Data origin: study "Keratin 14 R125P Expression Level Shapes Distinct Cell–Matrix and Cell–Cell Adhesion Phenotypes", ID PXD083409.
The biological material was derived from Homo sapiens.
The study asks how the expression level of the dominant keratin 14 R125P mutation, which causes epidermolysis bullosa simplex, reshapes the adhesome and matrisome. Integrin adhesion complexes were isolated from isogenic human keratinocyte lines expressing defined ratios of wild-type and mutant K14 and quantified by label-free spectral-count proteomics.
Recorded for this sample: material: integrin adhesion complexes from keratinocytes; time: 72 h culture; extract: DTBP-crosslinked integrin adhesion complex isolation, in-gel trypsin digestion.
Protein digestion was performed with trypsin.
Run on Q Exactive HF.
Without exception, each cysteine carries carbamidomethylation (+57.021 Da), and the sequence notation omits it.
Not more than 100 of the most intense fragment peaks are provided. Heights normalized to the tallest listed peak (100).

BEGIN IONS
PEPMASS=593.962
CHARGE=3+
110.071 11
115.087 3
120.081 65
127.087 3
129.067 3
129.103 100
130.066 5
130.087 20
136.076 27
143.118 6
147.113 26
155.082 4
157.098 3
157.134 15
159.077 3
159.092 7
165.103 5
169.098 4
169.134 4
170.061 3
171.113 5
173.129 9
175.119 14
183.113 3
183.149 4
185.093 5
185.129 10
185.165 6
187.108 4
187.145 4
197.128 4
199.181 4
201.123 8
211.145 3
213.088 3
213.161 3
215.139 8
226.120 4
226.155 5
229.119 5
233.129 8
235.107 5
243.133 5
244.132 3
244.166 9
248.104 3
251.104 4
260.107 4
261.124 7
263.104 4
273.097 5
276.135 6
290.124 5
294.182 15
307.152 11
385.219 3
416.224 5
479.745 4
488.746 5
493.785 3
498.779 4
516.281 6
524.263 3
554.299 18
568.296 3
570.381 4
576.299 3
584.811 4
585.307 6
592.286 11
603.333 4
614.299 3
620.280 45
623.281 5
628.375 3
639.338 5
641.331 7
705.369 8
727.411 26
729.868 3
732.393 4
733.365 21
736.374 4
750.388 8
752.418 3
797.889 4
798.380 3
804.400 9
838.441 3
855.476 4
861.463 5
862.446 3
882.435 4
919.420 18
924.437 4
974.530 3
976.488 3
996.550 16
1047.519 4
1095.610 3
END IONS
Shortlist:
#1 QRPSEIKDYSPYFK with a sodium ion in place of a proton (+21.982 Da); the site is not settled (highly likely, 90%)
From protein: Keratin, type I cytoskeletal 16 (KRT16, P08779); Location: 156-169; Protein's organism: Homo sapiens; Precursor neutral mass: 1778.864 Da
Identified fragments:
m/z 129.103: y1-H2O
m/z 120.081: F immonium
m/z 620.280: b5
m/z 136.076: Y immonium
m/z 147.113: y1
m/z 733.365: b6
m/z 130.087: y1-NH3
m/z 554.299: y4
m/z 919.420: y7
m/z 294.182: y2
m/z 592.286: a5
m/z 804.400: y6
m/z 705.369: a6
m/z 641.331: y5
m/z 488.746: b8^2+
m/z 861.463: b7
m/z 1047.519: y8
m/z 479.745: b8-H2O^2+
m/z 524.263: y8^2+
m/z 976.488: b8